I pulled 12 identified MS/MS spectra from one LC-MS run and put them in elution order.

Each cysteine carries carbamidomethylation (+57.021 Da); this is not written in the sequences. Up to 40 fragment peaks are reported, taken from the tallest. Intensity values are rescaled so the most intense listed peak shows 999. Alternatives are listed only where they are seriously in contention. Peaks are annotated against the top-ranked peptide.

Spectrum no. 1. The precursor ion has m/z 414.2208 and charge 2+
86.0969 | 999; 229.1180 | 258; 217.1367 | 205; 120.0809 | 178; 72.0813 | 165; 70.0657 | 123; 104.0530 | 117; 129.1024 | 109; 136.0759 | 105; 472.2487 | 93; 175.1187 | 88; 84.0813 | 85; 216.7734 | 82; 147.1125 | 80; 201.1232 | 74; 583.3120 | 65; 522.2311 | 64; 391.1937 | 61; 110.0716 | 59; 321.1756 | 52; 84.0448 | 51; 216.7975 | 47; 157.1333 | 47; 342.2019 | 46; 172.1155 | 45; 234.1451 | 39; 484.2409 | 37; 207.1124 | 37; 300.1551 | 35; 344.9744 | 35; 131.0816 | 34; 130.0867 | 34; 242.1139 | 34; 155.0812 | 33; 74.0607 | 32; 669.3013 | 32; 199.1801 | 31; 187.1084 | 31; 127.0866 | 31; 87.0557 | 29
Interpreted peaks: y1 +K at 147.1125 | y2 +S at 234.1451 | y3 +S at 321.1756 | y4 +Y at 484.2409 | y5 +V at 583.3120 | y1-18 at 129.1024 | y1-17 at 130.0867 | a2 at 217.1367 | Imm-V at 72.0813 | Imm-K-17 at 84.0813 | Imm-L/I at 86.0969 | Imm-M at 104.0530 | Imm-Y at 136.0759
Ranked matches:
  MIVYSSK, probability 95%
PTMs: none
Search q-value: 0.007

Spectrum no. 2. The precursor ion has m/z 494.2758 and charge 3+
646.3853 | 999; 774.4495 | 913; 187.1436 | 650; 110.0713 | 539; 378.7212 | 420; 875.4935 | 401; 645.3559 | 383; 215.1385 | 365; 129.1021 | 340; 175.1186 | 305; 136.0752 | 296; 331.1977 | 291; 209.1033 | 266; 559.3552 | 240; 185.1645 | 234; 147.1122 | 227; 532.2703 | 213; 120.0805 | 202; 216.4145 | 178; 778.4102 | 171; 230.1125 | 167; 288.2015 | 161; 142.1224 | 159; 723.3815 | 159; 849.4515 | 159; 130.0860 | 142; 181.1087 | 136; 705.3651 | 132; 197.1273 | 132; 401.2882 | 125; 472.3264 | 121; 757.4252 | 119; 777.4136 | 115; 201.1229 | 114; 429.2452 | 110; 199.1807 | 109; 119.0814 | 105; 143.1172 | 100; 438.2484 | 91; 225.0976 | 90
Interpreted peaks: y1 +K at 147.1122 | y3 +PS at 331.1977 | y5 +SN at 532.2703 | y6 +L at 645.3559 | b7 at 723.3815 | y1-18 at 129.1021 | y1-17 at 130.0860 | b7-18 at 705.3651 | a2 at 185.1645 | Imm-H at 110.0713
Ranked matches:
  VISHANTILSNPSK, probability 90%
PTMs: none
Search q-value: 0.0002

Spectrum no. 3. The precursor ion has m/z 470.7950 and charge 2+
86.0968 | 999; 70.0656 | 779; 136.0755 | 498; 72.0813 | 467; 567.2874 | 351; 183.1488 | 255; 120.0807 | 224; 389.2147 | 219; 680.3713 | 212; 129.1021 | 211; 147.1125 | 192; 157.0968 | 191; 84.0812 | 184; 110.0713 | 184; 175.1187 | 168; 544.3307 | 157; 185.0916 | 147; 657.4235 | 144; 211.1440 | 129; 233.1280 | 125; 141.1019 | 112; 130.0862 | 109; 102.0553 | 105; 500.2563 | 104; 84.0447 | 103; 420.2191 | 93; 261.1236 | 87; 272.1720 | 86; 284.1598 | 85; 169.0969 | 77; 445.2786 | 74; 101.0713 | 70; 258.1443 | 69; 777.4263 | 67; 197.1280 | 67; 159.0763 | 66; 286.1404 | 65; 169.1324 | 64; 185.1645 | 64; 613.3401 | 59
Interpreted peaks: y1 +K at 147.1125 | y4 +GIQ at 445.2786 | y6 +LV at 657.4235 | b2 +SP at 185.0916 | b3 +V at 284.1598 | y1-18 at 129.1021 | y1-17 at 130.0862 | y2-17 at 258.1443 | a2 at 157.0968 | int(PV-28) at 169.1324 | int(PV) at 197.1280 | Imm-P at 70.0656 | Imm-V at 72.0813 | Imm-Q-17 at 84.0447 | Imm-K-17 at 84.0812 | Imm-L/I at 86.0968 | Imm-Q at 101.0713
Ranked matches:
  SPVLVGIQK, probability 95%
PTMs: none
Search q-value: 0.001

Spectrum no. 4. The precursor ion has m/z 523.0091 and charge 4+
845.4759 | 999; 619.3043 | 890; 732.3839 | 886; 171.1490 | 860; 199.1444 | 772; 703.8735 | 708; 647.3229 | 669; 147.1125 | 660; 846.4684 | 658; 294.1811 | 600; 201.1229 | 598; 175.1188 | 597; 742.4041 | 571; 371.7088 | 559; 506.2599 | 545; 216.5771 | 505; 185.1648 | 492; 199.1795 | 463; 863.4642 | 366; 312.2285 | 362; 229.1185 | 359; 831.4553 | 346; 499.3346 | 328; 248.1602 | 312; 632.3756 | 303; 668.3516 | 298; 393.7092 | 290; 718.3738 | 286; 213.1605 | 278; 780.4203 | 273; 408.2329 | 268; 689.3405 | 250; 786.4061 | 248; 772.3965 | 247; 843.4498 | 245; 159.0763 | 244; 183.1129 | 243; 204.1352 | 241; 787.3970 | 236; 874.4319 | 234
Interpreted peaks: y1 +K at 147.1125 | y4 +VRP at 499.3346 | y7 +SNY at 863.4642 | b2 +ID at 229.1185 | y7-18 at 845.4759 | a2 at 201.1229
Ranked matches:
  IDNDNEQHFLSNYVRPK, probability 90%
PTMs: none
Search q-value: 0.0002

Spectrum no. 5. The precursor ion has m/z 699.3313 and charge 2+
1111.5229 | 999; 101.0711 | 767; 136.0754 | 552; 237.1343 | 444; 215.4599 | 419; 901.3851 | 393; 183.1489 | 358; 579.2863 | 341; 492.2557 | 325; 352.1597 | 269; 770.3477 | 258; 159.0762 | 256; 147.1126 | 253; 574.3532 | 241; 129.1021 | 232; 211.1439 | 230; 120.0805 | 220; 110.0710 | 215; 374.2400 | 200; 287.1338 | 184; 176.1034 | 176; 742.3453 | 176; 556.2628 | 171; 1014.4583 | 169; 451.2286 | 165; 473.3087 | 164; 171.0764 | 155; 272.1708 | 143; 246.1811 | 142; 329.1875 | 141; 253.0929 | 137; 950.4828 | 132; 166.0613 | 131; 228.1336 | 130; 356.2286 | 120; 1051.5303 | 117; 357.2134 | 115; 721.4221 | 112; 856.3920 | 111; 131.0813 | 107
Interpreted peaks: y2 +PR at 272.1708 | y3 +G at 329.1875 | y4 +Y at 492.2557 | y6 +YD at 770.3477 | y7 +M at 901.3851 | y8 +I at 1014.4583 | y9 +P at 1111.5229 | y9^2+ at 556.2628 | b2 +TG at 159.0762 | b3 +Q at 287.1338 | a2 at 131.0813 | Imm-Q at 101.0711 | Imm-Y at 136.0754
Ranked matches:
  TGQPIMYDYGPR, probability 99%
PTMs: none
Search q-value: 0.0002

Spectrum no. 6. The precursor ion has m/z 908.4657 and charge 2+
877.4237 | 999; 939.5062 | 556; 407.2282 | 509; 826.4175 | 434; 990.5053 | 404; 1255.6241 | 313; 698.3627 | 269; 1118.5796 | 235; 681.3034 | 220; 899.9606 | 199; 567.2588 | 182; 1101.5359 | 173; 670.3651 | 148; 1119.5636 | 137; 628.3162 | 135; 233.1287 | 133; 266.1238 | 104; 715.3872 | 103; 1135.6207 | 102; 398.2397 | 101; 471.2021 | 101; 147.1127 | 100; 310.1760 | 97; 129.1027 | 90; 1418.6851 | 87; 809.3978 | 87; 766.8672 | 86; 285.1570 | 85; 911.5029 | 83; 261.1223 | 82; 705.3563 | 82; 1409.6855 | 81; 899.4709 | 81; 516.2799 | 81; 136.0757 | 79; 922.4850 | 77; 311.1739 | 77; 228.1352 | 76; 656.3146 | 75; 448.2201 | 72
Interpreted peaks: y1 +K at 147.1127 | y2 +Y at 310.1760 | y3 +P at 407.2282 | y4 +C at 567.2588 | y5 +N at 681.3034 | y7 +PV at 877.4237 | y8 +L at 990.5053 | y10 +HQ at 1255.6241 | y10^2+ at 628.3162 | y11 +Y at 1418.6851 | y12^2+ +N at 766.8672 | b4 at 398.2397 | b6 +YH at 698.3627 | b7 +Q at 826.4175 | b8 +L at 939.5062 | b10 +PV at 1135.6207 | b12 +NC at 1409.6855 | b12^2+ at 705.3563 | y1-18 at 129.1027 | y9-17 at 1101.5359 | b7-17 at 809.3978 | b8-17 at 922.4850 | a6 at 670.3651 | a8 at 911.5029 | prec-17^2+ at 899.9606 | int(LN) at 228.1352 | int(PY-28) at 233.1287 | int(PY) at 261.1223 | int(HQ) at 266.1238 | int(GLN) at 285.1570 | int(PVN) at 311.1739 | int(GLNY) at 448.2201 | int(PVNC) at 471.2021 | Imm-Y at 136.0757
Ranked matches:
  LGLNYHQLPVNCPYK, probability 99%
PTMs: only the fixed ones
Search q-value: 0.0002

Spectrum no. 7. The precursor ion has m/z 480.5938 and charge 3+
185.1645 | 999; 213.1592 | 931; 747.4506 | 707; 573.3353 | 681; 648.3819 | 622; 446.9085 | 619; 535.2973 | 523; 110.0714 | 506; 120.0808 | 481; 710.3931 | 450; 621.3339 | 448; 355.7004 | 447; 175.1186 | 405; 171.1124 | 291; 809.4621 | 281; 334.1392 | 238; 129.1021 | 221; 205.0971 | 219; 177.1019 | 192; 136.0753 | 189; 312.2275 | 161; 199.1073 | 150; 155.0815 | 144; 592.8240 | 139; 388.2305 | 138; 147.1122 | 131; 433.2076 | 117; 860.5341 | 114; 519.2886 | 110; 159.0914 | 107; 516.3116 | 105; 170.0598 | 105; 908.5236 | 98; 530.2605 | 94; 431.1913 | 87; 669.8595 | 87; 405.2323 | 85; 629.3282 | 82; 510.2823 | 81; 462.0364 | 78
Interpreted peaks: y1 +R at 175.1186 | y4 +LLD at 516.3116 | y5 +G at 573.3353 | y6 +H at 710.3931 | y6^2+ at 355.7004 | y7 +V at 809.4621 | y7^2+ at 405.2323 | y8 +V at 908.5236 | y9^2+ +E at 519.2886 | y10^2+ +F at 592.8240 | y11^2+ +G at 621.3339 | y12^2+ +P at 669.8595 | y12^3+ at 446.9085 | b2 +TP at 199.1073 | y9-18^2+ at 510.2823 | a2 at 171.1124 | int(PG) at 155.0815 | int(GF-28) at 177.1019 | int(GF) at 205.0971 | int(GFE) at 334.1392 | int(PGFE) at 431.1913 | int(GFEV) at 433.2076 | int(PGFEV) at 530.2605 | int(PGFEVV) at 629.3282 | Imm-H at 110.0714 | Imm-F at 120.0808
Ranked matches:
  TPGFEVVHGLLDR, probability 99%
PTMs: none
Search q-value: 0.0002

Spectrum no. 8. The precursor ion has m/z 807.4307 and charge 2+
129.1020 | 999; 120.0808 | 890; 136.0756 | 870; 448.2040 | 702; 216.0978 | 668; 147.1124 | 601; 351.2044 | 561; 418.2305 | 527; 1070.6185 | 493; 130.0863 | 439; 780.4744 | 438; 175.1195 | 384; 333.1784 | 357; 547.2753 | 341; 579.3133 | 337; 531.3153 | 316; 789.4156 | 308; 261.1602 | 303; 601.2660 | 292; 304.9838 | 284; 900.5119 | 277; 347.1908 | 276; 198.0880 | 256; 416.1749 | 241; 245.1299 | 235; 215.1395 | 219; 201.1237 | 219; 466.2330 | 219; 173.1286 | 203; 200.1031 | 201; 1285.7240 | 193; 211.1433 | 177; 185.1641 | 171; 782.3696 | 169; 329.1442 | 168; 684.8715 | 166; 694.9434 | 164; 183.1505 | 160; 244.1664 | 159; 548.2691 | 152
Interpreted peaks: y1 +K at 147.1124 | y3 +AE at 347.1908 | y4 +A at 418.2305 | y5 +L at 531.3153 | y8 +QQL at 900.5119 | y10 +GI at 1070.6185 | y12 +SQ at 1285.7240 | b3 +(ac)-ASQ at 329.1442 | b4 +S at 416.1749 | b6 +QG at 601.2660 | y1-18 at 129.1020 | y1-17 at 130.0863
Ranked matches:
  (ac)-ASQSQGIQQLLAAEK, probability 99%
PTMs: acetylation on the N-terminus
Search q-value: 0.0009

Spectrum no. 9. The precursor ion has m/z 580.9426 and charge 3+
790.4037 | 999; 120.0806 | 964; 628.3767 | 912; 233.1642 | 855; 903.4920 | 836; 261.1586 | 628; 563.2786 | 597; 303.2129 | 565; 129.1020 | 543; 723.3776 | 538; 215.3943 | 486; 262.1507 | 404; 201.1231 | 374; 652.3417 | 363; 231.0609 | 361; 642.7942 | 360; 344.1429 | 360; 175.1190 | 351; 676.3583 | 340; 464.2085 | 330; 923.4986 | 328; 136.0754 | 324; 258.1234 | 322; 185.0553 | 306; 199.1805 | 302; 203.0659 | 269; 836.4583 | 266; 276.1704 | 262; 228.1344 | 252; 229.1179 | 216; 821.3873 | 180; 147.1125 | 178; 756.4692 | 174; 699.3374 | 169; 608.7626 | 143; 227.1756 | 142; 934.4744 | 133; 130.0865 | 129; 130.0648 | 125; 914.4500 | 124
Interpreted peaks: y1 +R at 175.1190 | y2 +K at 303.2129 | y5 +AYD at 652.3417 | y6 +A at 723.3776 | y7 +L at 836.4583 | y8 +S at 923.4986 | y11^2+ +DDM at 642.7942 | y12^2+ +L at 699.3374 | b2 +DD at 231.0609 | b3 +L at 344.1429 | a2 at 203.0659 | Imm-Y at 136.0754
Ranked matches:
  DDLLDDMSLAAYDKR, probability 99%
PTMs: none
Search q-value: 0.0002

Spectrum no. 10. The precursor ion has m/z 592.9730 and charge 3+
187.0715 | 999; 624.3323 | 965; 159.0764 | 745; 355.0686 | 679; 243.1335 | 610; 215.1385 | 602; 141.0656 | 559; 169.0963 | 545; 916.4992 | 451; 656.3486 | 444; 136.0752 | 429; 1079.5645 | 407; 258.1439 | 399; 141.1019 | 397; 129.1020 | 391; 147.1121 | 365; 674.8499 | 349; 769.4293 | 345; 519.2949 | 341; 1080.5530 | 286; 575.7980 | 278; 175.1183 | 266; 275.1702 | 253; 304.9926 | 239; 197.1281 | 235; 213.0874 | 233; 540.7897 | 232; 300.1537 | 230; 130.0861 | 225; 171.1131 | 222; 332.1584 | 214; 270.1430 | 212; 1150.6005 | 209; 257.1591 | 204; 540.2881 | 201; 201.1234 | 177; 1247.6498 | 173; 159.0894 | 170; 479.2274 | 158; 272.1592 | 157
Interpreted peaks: y1 +K at 147.1121 | y2 +Q at 275.1702 | y4 +MI at 519.2949 | y5 +H at 656.3486 | y6 +I at 769.4293 | y7 +F at 916.4992 | y8 +Y at 1079.5645 | y8^2+ at 540.2881 | y9 +A at 1150.6005 | y9^2+ at 575.7980 | y10 +P at 1247.6498 | y10^2+ at 624.3323 | y11^2+ +T at 674.8499 | b2 +GE at 187.0715 | b3 +I at 300.1537 | y1-18 at 129.1020 | y1-17 at 130.0861 | y2-18 at 257.1591 | y2-17 at 258.1439 | a2 at 159.0764 | a3 at 272.1592 | int(PA-28) at 141.1019 | int(PA) at 169.0963 | int(EI-28) at 215.1385 | int(EI) at 243.1335 | int(TPA) at 270.1430 | int(PAY) at 332.1584 | int(PAYF) at 479.2274 | Imm-Y at 136.0752 | y8^2+ isotope at 540.7897
Ranked matches:
  GEIETPAYFIHMIQK, probability 99%
PTMs: none
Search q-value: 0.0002

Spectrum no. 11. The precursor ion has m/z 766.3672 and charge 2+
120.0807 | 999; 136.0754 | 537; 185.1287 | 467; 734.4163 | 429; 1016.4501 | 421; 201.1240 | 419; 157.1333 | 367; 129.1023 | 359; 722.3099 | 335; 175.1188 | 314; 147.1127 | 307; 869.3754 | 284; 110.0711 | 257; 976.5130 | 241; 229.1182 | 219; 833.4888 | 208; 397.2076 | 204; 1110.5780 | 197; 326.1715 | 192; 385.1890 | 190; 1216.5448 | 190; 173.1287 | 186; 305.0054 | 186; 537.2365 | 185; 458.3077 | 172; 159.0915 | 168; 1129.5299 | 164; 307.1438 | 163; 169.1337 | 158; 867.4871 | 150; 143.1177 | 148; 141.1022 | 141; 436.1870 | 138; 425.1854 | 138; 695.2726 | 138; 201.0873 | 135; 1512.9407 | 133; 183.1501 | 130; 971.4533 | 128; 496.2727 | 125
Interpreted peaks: y1 +K at 147.1127 | y2 +C at 307.1438 | y3 +E at 436.1870 | y4 +T at 537.2365 | y6 +GQ at 722.3099 | y7 +F at 869.3754 | y8 +F at 1016.4501 | y9 +L at 1129.5299 | y10 +S at 1216.5448 | b2 +AL at 185.1287 | y1-18 at 129.1023 | b4-18 at 385.1890 | a2 at 157.1333 | int(SL-28) at 173.1287 | int(SL) at 201.1240 | Imm-F at 120.0807
Ranked matches:
  ALMSLFFGQTECK, probability 99%
PTMs: only the fixed ones
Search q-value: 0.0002

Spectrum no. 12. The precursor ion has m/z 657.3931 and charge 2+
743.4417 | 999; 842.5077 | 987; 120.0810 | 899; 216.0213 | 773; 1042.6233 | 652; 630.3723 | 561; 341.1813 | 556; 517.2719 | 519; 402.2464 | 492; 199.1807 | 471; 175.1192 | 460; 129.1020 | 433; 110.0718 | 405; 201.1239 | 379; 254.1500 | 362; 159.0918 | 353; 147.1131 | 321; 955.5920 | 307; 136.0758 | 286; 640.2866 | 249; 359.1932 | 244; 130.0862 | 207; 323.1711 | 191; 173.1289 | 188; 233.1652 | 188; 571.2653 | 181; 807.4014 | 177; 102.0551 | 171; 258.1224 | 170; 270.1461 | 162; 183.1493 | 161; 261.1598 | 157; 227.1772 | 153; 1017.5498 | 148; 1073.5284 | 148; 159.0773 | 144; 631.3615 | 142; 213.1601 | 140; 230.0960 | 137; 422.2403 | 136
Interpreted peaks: y1 +R at 175.1192 | y3 +IN at 402.2464 | y4 +D at 517.2719 | y6 +LL at 743.4417 | y7 +V at 842.5077 | y8 +L at 955.5920 | y9 +S at 1042.6233 | b2 +AS at 159.0773 | b4 +IS at 359.1932 | b3-18 at 254.1500 | b4-18 at 341.1813 | int(SI-28) at 173.1289 | int(LL-28) at 199.1807 | int(SI) at 201.1239 | int(LV) at 213.1601 | int(LL) at 227.1772
Ranked matches:
  ASISLVLLDINR, probability 99%
PTMs: none
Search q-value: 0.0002

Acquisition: The digesting enzyme was trypsin. Spectra were acquired by HCD fragmentation; the instrument was Q Exactive HF-X.